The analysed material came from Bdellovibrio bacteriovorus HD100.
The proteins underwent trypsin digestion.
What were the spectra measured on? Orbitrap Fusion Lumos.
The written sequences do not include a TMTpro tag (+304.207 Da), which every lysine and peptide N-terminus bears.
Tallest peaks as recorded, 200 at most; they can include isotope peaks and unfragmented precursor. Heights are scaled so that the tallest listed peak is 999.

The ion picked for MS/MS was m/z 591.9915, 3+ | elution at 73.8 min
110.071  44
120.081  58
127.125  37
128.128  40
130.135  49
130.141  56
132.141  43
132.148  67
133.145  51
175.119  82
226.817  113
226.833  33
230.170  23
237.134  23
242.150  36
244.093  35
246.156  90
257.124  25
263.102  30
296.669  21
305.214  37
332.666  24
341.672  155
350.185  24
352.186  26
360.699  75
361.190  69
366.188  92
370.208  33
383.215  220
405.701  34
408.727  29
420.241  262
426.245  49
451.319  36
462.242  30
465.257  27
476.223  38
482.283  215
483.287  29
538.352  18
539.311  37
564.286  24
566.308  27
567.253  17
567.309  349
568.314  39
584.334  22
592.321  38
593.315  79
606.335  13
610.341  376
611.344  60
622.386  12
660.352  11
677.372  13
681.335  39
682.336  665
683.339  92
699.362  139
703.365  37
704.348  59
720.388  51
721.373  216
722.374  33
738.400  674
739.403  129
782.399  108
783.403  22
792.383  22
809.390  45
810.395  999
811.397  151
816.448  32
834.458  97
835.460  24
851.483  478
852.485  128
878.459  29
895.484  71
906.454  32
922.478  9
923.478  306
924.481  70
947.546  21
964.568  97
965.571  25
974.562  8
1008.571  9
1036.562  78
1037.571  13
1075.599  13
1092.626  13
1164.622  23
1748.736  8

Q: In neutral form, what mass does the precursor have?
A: Computed: 1772.953 Da. Method: (m/z − 1.00728) × 3.

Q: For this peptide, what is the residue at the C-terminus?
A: Arginine (R)

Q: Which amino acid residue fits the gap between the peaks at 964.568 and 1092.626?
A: The distance between the peaks is 128.058, which fits the residue mass of glutamine (Q), 128.059.

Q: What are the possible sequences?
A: DFDQLLQQVHAR
Assignment confidence: 99%
Other contenders: -

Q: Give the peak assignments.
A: b4+ 810.395, y6+ 738.400, b3+ 682.336, y7+ 851.483, y5+ 610.341, b2+ 567.309, b5+ 923.478, b1+ 420.241, y3+ 383.215, y6-NH3+ 721.373, y4+ 482.283, b4+ M+1 811.397, y6+ M+1 739.403, y7+ M+1 852.485, a4+ 782.399, y8+ 964.568, y7-NH3+ 834.458, y3-NH3+ 366.188, b3+ M+1 683.339, y2+ 246.156, y1+ 175.119, b6+ 1036.562, a5+ 895.484, b5+ M+1 924.481, y6-NH3++ 361.190, tag reporter 132.148, y5+ M+1 611.344, immonium F 120.081, tag reporter 130.141, tag reporter 133.145, y7++ 426.245, tag reporter 130.135, immonium H 110.071, tag reporter 132.141, tag reporter 128.128, b2+ M+1 568.314, a2+ 539.311, tag ion 305.214, tag reporter 127.125, internal QL 242.150, internal DQ 244.093, y6-NH3+ M+1 722.374, internal LQQ 370.208, b5-NH3+ 906.454, internal FD 263.102, y4+ M+1 483.287, y4-NH3+ 465.257, internal QQ 257.124, y8+ M+1 965.571, y7-NH3+ M+1 835.460, b7+ 1164.622, internal VH 237.134, b4-H2O+ 792.383, a4+ M+1 783.403, y8-NH3+ 947.546, b6+ M+1 1037.571, y9+ 1092.626, y9-NH3+ 1075.599, a6+ 1008.571

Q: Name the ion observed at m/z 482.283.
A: The signal at m/z 482.283 is annotated y4+: the last 4 residues (VHAR), charge 1+.

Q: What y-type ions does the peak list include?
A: y1, y2, y3, y4, y5, y6, y7, y8 and y9.

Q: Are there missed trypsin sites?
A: No site was missed.

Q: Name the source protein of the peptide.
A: Alpha-amylase (malA, Q6MKU9), residues 83 to 94.